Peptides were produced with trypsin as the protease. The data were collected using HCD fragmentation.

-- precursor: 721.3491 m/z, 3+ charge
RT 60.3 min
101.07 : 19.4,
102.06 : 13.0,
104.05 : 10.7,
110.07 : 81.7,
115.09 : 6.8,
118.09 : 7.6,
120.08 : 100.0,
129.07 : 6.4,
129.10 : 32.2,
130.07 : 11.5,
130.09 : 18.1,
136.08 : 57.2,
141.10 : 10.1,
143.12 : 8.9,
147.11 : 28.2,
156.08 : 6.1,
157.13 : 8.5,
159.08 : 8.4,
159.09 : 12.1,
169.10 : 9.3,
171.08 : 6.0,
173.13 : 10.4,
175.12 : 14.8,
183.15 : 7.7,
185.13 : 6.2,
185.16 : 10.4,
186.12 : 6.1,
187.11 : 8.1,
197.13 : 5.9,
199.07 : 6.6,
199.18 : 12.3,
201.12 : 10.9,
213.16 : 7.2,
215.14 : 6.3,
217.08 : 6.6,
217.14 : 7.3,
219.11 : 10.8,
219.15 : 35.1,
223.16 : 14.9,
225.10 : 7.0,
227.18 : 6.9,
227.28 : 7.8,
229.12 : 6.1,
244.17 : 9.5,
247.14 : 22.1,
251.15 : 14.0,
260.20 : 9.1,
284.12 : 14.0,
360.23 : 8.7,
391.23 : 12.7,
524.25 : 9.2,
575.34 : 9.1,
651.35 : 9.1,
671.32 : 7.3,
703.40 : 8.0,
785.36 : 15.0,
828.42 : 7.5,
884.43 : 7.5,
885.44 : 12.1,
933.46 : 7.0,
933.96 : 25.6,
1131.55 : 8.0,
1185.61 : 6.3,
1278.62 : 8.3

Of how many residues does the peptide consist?
The peptide has 18 residues.

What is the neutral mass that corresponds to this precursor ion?
Neutral mass = 3 × (m/z − 1.00728) = 2161.025 Da.

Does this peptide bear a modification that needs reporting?
Modifications to report: none.

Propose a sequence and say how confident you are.
HSGELFNVFLDDHPYPFK (0.99)

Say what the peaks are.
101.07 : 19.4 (?),
102.06 : 13.0 (imm(E)),
104.05 : 10.7 (?),
110.07 : 81.7 (imm(H)),
115.09 : 6.8 (?),
118.09 : 7.6 (?),
120.08 : 100.0 (imm(F)),
129.07 : 6.4 (?),
129.10 : 32.2 (y1-H2O),
130.07 : 11.5 (?),
130.09 : 18.1 (y1-NH3),
136.08 : 57.2 (imm(Y)),
141.10 : 10.1 (?),
143.12 : 8.9 (?),
147.11 : 28.2 (y1),
156.08 : 6.1 (?),
157.13 : 8.5 (?),
159.08 : 8.4 (?),
159.09 : 12.1 (?),
169.10 : 9.3 (?),
171.08 : 6.0 (?),
173.13 : 10.4 (?),
175.12 : 14.8 (?),
183.15 : 7.7 (?),
185.13 : 6.2 (?),
185.16 : 10.4 (?),
186.12 : 6.1 (?),
187.11 : 8.1 (?),
197.13 : 5.9 (?),
199.07 : 6.6 (?),
199.18 : 12.3 (?),
201.12 : 10.9 (int LD-CO),
213.16 : 7.2 (?),
215.14 : 6.3 (?),
217.08 : 6.6 (?),
217.14 : 7.3 (?),
219.11 : 10.8 (?),
219.15 : 35.1 (int VF-CO),
223.16 : 14.9 (?),
225.10 : 7.0 (b2),
227.18 : 6.9 (?),
227.28 : 7.8 (?),
229.12 : 6.1 (int LD),
244.17 : 9.5 (?),
247.14 : 22.1 (int VF),
251.15 : 14.0 (?),
260.20 : 9.1 (?),
284.12 : 14.0 (?),
360.23 : 8.7 (int VFL),
391.23 : 12.7 (y3),
524.25 : 9.2 (b5),
575.34 : 9.1 (?),
651.35 : 9.1 (y5),
671.32 : 7.3 (b6),
703.40 : 8.0 (?),
785.36 : 15.0 (b7),
828.42 : 7.5 (?),
884.43 : 7.5 (b8),
885.44 : 12.1 (?),
933.46 : 7.0 (?),
933.96 : 25.6 (?),
1131.55 : 8.0 (y9),
1185.61 : 6.3 (?),
1278.62 : 8.3 (y10)

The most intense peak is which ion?
That peak, m/z 120.08, is imm(F): the immonium ion of phenylalanine.

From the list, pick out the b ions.
b2, b5, b6, b7 and b8.